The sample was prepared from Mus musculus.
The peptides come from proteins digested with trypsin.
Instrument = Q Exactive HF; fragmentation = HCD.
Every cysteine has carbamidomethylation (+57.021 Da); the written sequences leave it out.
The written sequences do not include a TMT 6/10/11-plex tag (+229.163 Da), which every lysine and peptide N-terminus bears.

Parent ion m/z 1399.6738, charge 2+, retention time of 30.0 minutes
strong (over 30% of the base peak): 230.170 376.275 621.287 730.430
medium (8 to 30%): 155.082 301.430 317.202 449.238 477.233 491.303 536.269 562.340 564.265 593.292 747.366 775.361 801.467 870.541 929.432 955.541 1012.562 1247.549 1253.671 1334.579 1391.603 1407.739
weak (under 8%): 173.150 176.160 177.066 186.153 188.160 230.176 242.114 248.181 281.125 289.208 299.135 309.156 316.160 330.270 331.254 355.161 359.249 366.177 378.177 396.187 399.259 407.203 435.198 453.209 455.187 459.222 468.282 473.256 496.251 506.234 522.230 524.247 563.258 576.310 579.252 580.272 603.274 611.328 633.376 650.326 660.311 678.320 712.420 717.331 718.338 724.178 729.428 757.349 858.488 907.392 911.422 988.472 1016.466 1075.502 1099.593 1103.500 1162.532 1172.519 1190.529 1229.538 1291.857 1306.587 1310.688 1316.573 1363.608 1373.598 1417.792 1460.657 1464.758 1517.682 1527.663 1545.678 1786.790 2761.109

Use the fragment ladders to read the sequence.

The uncharged mass of the precursor at m/z 1399.6738 (2+) is 2797.333 Da.

y series | from C-terminus | start H2O + H+ (19.018):
y1 376.275: +357.257 = K(+229.16)
y2 491.303: +115.028 = D
y3 562.340: +71.037 = A
y4 633.376: +71.036 = A
y5 730.430: +97.054 = P
y6 801.467: +71.037 = A
y7 858.488: +57.021 = G
y8 955.541: +97.053 = P
y9 1012.562: +57.021 = G
y10 1099.593: +87.031 = S
y12 1253.671: +154.078 = a gap that fits G + P (order open)
y13 1310.688: +57.017 = G
y14 1407.739: +97.051 = P
y15 1464.758: +57.019 = G
From the last y ion up to MH+: 1333.58 = a gap, left open

Stepping through the b ions from the N-terminus, beginning from a proton (1.007):
b1 317.202: +316.195 = S with the terminal +229.16
b2 477.233: +160.031 = C(+57.02)
b3 564.265: +87.032 = S
b4 621.287: +57.022 = G
b5 718.338: +97.051 = P
b6 775.361: +57.023 = G
b8 929.432: +154.071 = a gap that fits G + P (order open)
b9 1016.466: +87.034 = S
b10 1103.500: +87.034 = S
b11 1190.529: +87.029 = S
b12 1247.549: +57.020 = G
b13 1334.579: +87.030 = S
b14 1391.603: +57.024 = G
b16 1545.678: +154.075 = a gap that fits G + P (order open)
b? 1786.790: +241.112 = a gap, left open

These singly charged ions give only part of the sequence: SCSGPG[gap 154.071]SSSGSGPG[gap 154.078]SGPGAPAADK.

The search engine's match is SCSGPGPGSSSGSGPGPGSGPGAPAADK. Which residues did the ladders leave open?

PG weighs 154.074, for the gap of 154.071.
PG weighs 154.074, for the gap of 154.078.
The peptide's calculated mass is 2797.334 Da.

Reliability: 99%
Fragment assignments:
- y1, 376.275
- y2, 491.303
- y3, 562.340
- y4, 633.376
- y5, 730.430
- y6, 801.467
- y7, 858.488
- y8, 955.541
- y9, 1012.562
- y10, 1099.593
- y12, 1253.671
- y13, 1310.688
- y14, 1407.739
- y15, 1464.758
- b1, 317.202
- b2, 477.233
- b3, 564.265
- b4, 621.287
- b5, 718.338
- b6, 775.361
- b8, 929.432
- b9, 1016.466
- b10, 1103.500
- b11, 1190.529
- b12, 1247.549
- b13, 1334.579
- b14, 1391.603
- b16, 1545.678
- b19, 1786.790
- y1-NH3, 359.249
- y5-H2O, 712.420
- b2-H2O, 459.222
- b4-H2O, 603.274
- b6-H2O, 757.349
- b8-H2O, 911.422
- b11-H2O, 1172.519
- b12-H2O, 1229.538
- b13-H2O, 1316.573
- b14-H2O, 1373.598
- b16-H2O, 1527.663
- a1, 289.208
- a2, 449.238
- a3, 536.269
- a4, 593.292
- a6, 747.366
- a9, 988.472
- a10, 1075.502
- a11, 1162.532
- a13, 1306.587
- a14, 1363.608
- a16, 1517.682
- int GP, 155.082
- int SGP, 242.114
- int SGPG, 299.135
- int GPGP, 309.156
- int PAAD, 355.161
- int PGPGS, 396.187
- int PGPGSG, 453.209
- cleaved tag, 230.170